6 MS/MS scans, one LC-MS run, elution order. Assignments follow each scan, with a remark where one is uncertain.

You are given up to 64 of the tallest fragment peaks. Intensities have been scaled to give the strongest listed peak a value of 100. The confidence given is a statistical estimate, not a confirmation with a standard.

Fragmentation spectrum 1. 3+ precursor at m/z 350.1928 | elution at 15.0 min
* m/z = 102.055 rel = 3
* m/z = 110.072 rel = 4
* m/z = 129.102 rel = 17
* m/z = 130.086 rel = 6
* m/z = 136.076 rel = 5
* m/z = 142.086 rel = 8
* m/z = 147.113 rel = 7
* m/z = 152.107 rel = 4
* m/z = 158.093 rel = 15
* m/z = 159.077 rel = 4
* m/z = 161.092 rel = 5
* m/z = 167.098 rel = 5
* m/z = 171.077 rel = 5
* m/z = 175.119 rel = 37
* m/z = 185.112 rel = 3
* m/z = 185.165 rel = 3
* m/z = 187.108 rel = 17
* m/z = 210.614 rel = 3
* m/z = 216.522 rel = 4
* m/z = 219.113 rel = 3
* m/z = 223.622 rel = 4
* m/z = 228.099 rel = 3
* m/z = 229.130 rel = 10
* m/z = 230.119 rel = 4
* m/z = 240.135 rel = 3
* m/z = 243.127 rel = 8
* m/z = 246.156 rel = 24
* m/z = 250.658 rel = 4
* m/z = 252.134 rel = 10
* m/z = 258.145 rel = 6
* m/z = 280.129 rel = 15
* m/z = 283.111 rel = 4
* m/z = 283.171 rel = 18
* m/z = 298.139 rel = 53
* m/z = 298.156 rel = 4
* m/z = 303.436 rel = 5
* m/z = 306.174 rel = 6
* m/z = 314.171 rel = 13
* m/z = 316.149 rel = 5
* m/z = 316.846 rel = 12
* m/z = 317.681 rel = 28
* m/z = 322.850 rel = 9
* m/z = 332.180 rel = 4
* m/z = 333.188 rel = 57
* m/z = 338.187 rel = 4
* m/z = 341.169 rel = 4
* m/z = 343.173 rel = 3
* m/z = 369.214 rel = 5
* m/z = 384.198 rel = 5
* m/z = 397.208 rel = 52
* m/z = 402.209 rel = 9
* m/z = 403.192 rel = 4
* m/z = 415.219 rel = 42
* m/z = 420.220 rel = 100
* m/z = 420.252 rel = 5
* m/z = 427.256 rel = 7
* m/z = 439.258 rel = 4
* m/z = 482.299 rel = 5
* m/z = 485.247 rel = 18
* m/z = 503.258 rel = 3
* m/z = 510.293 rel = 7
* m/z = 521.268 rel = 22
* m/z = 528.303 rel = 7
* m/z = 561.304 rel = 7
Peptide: EK[Carboxymethyl]VLTSSAR
Assignment confidence: moderate
Fragment matches:
mz,ion
102.055,a1
158.093,y1-NH3
159.077,internal SA
167.098,y3^2
175.119,y1
210.614,y4^2
229.130,y2-NH3
246.156,y2
252.134,y5-H2O^2
298.139,b2-H2O
306.174,b5-H2O^2
316.149,b2
317.681,y6^2
333.188,y3
397.208,b3-H2O
402.209,b7^2
403.192,y4-NH3
415.219,b3
420.220,y4
503.258,y5-H2O
510.293,b4-H2O
521.268,y5
528.303,b4

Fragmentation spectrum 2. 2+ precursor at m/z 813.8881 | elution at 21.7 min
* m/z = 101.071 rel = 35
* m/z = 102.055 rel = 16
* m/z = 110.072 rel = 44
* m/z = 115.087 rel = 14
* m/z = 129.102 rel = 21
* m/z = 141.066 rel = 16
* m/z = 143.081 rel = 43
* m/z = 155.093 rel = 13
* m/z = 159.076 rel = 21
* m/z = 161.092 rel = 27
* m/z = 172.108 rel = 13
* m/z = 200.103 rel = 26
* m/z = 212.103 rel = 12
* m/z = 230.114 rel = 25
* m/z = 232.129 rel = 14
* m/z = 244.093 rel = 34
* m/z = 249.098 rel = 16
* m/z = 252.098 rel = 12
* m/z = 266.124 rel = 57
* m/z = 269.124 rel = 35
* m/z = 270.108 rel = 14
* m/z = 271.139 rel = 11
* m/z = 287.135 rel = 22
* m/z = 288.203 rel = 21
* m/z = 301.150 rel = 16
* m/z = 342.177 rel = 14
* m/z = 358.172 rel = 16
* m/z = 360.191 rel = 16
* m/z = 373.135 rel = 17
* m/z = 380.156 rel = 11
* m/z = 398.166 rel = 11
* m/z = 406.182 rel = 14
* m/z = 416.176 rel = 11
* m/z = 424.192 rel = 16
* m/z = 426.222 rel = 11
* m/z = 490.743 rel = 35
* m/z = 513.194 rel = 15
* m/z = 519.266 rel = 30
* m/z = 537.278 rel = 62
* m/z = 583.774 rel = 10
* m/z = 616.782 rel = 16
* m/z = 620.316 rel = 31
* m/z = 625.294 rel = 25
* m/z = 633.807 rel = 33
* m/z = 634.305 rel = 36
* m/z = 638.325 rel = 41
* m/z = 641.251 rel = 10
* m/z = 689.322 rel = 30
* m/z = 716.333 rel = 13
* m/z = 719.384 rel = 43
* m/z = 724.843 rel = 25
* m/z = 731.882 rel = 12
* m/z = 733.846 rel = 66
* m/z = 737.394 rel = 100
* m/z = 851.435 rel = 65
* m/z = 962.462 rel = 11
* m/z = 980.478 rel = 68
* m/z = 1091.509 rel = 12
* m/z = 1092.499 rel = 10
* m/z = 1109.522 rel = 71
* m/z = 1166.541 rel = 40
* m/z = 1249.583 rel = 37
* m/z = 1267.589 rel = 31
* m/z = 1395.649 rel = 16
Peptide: HQGTITVNEEGTQAAA
Assignment confidence: very high
Formula: C66H107N21O27
Fragment matches:
mz,ion
101.071,immonium Q
102.055,immonium E
110.072,immonium H
141.066,internal GT-H2O
143.081,y2-H2O
159.076,internal GT
161.092,y2
172.108,internal QA-CO
200.103,internal QA
212.103,internal TQ-H2O
230.114,internal TQ
232.129,y3
244.093,internal NE
249.098,b2-NH3
266.124,b2
269.124,internal QGT-H2O
271.139,internal QAA
287.135,internal QGT
301.150,internal TQA
342.177,y4-H2O
358.172,internal GTQA
360.191,y4
373.135,internal NEE
406.182,b4-H2O
416.176,internal EGTQ
424.192,b4
426.222,b8^2
490.743,b9^2
519.266,b5-H2O
537.278,b5
583.774,b11^2
620.316,b6-H2O
625.294,b12-H2O^2
634.305,b12^2
638.325,b6
689.322,b13-H2O^2
719.384,b7-H2O
724.843,b14-H2O^2
733.846,b14^2
737.394,b7
851.435,b8
962.462,b9-H2O
980.478,b9
1091.509,b10-H2O
1092.499,b10-NH3
1109.522,b10
1166.541,b11
1249.583,b12-H2O
1267.589,b12
1395.649,b13

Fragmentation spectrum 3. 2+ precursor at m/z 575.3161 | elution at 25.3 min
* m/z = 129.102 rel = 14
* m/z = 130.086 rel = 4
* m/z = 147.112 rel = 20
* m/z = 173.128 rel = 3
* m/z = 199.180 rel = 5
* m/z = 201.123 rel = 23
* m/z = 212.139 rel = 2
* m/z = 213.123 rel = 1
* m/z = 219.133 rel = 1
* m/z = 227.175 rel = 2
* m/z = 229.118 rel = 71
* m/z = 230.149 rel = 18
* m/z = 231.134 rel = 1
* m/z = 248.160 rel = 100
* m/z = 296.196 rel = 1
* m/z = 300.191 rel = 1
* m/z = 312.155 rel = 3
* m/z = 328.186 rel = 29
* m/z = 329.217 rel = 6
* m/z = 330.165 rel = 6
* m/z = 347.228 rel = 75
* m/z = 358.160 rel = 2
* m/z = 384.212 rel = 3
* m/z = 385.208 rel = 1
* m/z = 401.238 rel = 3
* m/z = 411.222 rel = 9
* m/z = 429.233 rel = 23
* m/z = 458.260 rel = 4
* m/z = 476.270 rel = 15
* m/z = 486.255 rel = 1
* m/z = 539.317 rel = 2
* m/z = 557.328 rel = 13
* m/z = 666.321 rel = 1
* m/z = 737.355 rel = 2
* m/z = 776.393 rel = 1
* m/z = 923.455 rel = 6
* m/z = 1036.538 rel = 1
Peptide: ILSVANQYNK
Assignment confidence: high
Formula: C51H84N14O16
Fragment matches:
mz,ion
129.102,y1-H2O
130.086,y1-NH3
147.112,y1
199.180,a2
227.175,b2
296.196,b3-H2O
666.321,y5
737.355,y6
923.455,y8
1036.538,y9

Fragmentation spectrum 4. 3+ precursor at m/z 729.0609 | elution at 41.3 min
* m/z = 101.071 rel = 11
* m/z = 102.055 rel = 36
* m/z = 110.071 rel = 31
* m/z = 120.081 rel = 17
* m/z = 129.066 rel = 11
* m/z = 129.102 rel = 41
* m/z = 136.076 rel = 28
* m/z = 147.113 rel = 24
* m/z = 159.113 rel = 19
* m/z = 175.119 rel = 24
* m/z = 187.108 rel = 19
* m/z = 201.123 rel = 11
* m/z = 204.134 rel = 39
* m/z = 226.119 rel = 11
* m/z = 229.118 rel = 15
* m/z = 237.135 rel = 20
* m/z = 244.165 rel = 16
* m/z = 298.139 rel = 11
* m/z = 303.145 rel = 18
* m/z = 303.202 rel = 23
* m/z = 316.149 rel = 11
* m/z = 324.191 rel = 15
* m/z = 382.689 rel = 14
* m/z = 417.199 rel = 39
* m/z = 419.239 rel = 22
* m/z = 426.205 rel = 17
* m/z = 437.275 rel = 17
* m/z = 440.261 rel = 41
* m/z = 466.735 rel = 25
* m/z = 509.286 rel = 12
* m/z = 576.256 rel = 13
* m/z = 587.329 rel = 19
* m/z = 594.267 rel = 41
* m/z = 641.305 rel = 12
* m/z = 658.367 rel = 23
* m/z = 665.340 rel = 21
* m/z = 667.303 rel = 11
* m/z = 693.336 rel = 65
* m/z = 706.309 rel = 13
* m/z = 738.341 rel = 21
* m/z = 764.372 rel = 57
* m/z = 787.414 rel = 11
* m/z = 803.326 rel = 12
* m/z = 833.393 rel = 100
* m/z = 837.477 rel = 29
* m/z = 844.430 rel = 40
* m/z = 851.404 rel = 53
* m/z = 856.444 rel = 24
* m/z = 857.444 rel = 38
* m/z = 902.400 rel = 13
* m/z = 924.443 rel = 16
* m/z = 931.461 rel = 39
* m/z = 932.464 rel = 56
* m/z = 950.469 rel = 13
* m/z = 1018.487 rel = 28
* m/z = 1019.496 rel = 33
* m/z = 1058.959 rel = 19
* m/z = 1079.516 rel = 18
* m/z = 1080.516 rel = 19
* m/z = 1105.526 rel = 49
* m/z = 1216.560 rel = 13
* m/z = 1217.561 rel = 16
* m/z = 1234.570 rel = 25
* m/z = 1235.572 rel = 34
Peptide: RHPVLYAPTILSVANQYN[Deamidated]K
Assignment confidence: very low
Alternatives: RHPVLYAPTILSVAN[Deamidated]QYNK (very low)
The peaks do not settle the modification site.
Fragment matches (best match):
mz,ion
101.071,immonium Q
110.071,immonium H
129.102,y1-H2O
136.076,immonium Y
147.113,y1
187.108,b3-H2O^2
237.135,b4-NH3^2
419.239,b7^2
509.286,b9-H2O^2
667.303,y5
738.341,y6
837.477,b7
924.443,y8

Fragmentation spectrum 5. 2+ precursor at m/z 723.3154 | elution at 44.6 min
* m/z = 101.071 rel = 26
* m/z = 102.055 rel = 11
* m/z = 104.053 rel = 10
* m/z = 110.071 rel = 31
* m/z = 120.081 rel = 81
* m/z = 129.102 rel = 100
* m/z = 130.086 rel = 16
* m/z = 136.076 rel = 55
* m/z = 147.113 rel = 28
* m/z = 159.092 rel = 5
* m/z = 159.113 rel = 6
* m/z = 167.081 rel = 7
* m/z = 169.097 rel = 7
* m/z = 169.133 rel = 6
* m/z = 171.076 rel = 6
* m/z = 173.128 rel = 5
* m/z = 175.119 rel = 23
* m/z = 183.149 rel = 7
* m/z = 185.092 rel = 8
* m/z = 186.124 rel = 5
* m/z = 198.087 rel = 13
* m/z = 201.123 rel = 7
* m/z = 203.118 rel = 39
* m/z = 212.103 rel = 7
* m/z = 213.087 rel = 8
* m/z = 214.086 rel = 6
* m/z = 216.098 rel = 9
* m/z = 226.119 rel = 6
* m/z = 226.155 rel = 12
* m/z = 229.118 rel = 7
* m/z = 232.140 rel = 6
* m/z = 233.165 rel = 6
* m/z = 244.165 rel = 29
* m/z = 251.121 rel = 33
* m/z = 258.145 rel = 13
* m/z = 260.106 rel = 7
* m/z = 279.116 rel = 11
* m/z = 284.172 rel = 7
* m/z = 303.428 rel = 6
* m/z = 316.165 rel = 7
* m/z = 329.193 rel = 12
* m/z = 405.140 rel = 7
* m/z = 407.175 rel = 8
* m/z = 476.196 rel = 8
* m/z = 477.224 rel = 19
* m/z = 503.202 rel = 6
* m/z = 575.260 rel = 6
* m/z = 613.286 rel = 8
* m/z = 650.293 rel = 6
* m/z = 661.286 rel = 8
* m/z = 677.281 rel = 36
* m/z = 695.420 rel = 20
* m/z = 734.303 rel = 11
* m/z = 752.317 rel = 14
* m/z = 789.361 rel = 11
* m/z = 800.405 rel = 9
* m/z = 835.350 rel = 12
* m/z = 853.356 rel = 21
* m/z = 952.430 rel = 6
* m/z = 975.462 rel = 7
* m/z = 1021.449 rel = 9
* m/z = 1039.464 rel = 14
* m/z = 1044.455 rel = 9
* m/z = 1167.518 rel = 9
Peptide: FMQSVTGW[Dioxidation]NMGR
Assignment confidence: high
Formula: C61H92N18O19S2
Fragment matches:
mz,ion
101.071,immonium Q
104.053,immonium M
120.081,immonium F
159.092,immonium W
175.119,y1
232.140,y2
251.121,a2
258.145,internal VTG
279.116,b2
407.175,b3
476.196,b4-H2O
477.224,y4
575.260,b5-H2O
752.317,y6
835.350,y7-H2O
853.356,y7
952.430,y8
1021.449,y9-H2O
1039.464,y9
1167.518,y10

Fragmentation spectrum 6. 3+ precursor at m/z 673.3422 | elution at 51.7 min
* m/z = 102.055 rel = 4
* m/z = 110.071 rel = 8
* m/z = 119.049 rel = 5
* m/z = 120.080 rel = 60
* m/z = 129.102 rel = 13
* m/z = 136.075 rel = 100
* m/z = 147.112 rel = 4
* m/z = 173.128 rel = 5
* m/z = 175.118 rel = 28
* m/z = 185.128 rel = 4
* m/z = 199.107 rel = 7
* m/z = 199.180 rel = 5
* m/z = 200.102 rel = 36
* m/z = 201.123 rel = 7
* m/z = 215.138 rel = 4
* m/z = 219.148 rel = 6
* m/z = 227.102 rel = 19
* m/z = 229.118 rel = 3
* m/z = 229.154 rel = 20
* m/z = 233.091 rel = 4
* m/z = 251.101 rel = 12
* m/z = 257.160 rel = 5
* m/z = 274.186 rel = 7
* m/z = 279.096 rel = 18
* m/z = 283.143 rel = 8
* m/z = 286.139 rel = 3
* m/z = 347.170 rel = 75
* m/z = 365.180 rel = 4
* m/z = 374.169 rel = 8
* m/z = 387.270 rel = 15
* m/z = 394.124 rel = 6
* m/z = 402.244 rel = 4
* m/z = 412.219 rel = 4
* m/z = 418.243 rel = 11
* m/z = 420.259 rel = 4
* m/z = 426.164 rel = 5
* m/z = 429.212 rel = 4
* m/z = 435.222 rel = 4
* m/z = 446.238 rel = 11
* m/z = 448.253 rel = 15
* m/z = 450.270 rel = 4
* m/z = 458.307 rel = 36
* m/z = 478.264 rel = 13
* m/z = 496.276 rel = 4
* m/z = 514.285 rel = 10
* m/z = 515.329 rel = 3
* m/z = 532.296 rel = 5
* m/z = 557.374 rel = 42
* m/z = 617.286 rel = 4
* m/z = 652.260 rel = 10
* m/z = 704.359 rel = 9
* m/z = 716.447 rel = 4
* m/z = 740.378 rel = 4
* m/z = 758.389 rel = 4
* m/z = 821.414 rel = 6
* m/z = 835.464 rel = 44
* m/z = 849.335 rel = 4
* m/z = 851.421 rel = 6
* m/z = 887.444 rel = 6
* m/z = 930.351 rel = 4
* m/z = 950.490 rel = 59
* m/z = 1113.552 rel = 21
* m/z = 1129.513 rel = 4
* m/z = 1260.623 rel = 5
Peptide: AK[Hex]GIPEFYDYDVALVR
Assignment confidence: high
Formula: C93H140N20O30
Fragment matches:
mz,ion
102.055,immonium E
120.080,immonium F
136.075,immonium Y
175.118,y1
185.128,internal AL
199.107,internal PE-CO
227.102,internal PE
251.101,internal YD-CO
257.160,y2-NH3
274.186,y2
279.096,internal YD
286.139,internal DVA
374.169,internal PEF
387.270,y3
394.124,internal DYD
426.164,internal FYD
458.307,y4
514.285,b4-H2O
532.296,b4
557.374,y5
652.260,internal PEFYD
740.378,b6-H2O
758.389,b6
835.464,y7
887.444,b7-H2O
950.490,y8
1113.552,y9
1260.623,y10

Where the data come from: Digest: trypsin. The mass spectrometer was Q Exactive HF-X.